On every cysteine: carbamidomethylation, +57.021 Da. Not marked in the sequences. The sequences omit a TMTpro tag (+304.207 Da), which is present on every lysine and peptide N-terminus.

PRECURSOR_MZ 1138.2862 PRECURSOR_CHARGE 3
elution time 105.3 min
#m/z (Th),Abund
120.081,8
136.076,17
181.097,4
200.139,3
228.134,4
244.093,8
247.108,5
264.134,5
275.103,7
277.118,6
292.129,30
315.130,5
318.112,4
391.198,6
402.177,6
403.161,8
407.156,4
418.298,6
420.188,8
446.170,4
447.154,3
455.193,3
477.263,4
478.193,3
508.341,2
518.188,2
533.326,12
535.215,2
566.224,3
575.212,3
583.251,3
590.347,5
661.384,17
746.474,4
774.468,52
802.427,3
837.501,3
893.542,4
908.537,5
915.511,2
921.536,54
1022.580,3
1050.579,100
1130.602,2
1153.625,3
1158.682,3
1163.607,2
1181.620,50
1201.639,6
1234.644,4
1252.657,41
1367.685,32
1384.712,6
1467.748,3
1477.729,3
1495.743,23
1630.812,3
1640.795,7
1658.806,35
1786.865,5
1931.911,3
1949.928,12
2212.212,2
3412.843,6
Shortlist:
#1 GDIPDLSQAPSSLLDALEQHLASLEGK 90%
Modifications: only the fixed ones
Mass error: -0.4 ppm
Cleavages seen: 10 of 26
From protein: Phosphatidylinositol-binding clathrin assembly protein (Picalm, O55012)
Location: 262-288
Species: Rattus norvegicus
Precursor neutral mass: 3411.837 Da
Residues whose order the peaks leave open: G1-D2, P4-D5, S7-Q8, P10-Q19, H20-L21, S23-E25, G26-K27
Peak labels:
y2 508.34
y5 837.50
y6 908.54
y8 1158.68
y18 2212.21
b2 477.26
b3 590.35
b5 802.43
b6 915.51
b8 1130.60
b9 1201.64
precursor 3412.84

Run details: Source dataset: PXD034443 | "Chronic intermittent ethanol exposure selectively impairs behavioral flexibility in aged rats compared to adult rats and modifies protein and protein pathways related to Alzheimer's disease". The biological material was derived from Rattus norvegicus. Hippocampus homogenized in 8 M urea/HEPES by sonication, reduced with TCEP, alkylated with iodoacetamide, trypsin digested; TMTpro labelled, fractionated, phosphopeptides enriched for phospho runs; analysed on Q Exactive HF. The sample: material: hippocampus; time: aged (70 weeks old at start); tmt mix: ethanol gavage and water gavage rats; fraction: 8. Proteins were cut into peptides with trypsin. Instrument: Q Exactive HF.